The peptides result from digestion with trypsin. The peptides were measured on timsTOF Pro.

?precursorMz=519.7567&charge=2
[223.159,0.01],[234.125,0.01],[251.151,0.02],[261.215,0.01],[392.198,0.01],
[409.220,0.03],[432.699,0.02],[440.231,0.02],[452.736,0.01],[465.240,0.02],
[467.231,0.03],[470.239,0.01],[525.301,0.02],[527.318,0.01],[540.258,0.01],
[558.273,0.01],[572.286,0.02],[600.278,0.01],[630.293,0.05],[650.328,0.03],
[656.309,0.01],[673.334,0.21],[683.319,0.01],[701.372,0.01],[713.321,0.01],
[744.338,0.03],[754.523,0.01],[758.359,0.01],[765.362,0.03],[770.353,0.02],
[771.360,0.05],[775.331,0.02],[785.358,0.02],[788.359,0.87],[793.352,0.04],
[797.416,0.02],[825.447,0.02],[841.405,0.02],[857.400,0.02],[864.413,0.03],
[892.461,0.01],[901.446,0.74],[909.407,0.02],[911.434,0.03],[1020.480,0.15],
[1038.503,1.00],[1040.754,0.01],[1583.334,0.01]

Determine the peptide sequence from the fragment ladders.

Precursor (2+) at m/z 519.7567: neutral mass 1037.499 Da.

y series read C-terminus first; origin at water plus a proton (19.018):
y? 409.220: +390.202 = a gap (residues unknown)
y? 572.286: +163.066 = Y
y? 673.334: +101.048 = T
y? 788.359: +115.025 = D
y? 901.446: +113.087 = L/I
The last y ion falls 137.06 short of MH+, which corresponds to H

b-ion series, N-terminus onward, starting at 1.007 (a proton):
b2 251.151: +250.144 = a mass that would fit H + L/I
b4 467.231: +216.080 = a mass that would fit D + T, or E + S
b5 630.293: +163.062 = Y
b6 793.352: +163.059 = Y
From the last b ion up to MH+ less water: 227.14 = a mass that would fit A + R, or K + V, or L/I + N, or Q + V

These steps get as far as HLDTYY{227.14}, leaving the gaps open. L = Leu or Ile.

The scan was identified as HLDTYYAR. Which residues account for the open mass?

The gap of 227.14 is AR, calculated 227.138.
Calculated mass 1037.493 Da; observed 1037.499 Da.

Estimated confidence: 0.99
Fragment assignments: a2 = 223.16 | b2 = 251.15 | y3-17 = 392.20 | y3 = 409.22 | b7^2 = 432.70 | b4 = 467.23 | y4 = 572.29 | b5 = 630.29 | y5-17 = 656.31 | y5 = 673.33 | a6 = 765.36 | y6-18 = 770.35 | y6 = 788.36 | b6 = 793.35 | y7 = 901.45 | precursor = 1038.50